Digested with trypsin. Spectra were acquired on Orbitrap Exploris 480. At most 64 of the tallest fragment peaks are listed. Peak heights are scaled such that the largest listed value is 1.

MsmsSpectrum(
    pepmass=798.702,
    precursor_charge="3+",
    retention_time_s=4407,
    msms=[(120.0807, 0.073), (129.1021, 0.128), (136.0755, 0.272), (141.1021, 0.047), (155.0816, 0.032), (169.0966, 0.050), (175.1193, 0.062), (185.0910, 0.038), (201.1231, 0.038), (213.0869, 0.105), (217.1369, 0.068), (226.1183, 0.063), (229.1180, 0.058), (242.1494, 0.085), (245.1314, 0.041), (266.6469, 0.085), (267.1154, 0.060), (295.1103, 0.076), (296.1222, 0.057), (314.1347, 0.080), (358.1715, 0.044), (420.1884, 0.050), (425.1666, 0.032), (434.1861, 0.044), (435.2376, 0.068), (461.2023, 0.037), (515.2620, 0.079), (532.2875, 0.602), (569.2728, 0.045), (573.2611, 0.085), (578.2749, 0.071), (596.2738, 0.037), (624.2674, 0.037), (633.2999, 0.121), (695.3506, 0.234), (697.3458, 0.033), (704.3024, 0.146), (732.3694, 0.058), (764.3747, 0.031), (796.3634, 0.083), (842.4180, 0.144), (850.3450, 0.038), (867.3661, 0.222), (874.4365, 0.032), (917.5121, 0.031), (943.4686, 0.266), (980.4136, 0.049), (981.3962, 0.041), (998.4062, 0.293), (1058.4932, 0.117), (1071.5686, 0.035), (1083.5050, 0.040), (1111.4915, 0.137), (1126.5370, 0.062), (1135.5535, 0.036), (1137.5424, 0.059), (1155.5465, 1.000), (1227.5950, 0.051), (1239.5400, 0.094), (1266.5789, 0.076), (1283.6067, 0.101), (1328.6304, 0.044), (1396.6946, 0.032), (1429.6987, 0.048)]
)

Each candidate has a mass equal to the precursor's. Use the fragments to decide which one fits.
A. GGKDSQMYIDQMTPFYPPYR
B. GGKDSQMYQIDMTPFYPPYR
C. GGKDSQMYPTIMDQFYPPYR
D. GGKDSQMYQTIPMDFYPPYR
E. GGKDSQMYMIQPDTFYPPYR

GGKDSQMYMIQPDTFYPPYR, labeled E.

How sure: near certain
Ion assignments:
  1155.55 y9+
  532.29 y4+
  998.41 b9+
  136.08 imm(Y)
  943.47 y7+
  695.35 y5+
  867.37 b8+
  704.30 b7+
  842.42 y6+
  1111.49 b10+
  633.30 y10-H2O++
  1058.49 y8+
  213.09 internal PD
  1283.61 y10+
  1239.54 b11+
  242.15 internal IQ
  573.26 b6+
  266.65 y4++
  314.13 internal PDT
  515.26 y4-NH3+
  295.11 internal MY
  1266.58 y10-NH3+
  120.08 imm(F)
  578.27 y9++
  217.14 internal MI-CO
  435.24 y3+
  226.12 b3-NH3+
  175.12 y1+
  267.12 internal MY-CO
  1137.54 y9-H2O+
  296.12 internal PDT-H2O
  569.27 y9-H2O++
  434.19 b8++
  358.17 b4+
  245.13 internal MI
  185.09 internal PD-CO
  850.35 b8-NH3+
  461.20 internal PDTF
  624.27 internal PDTFY
  1396.69 y11+
  764.37 y12++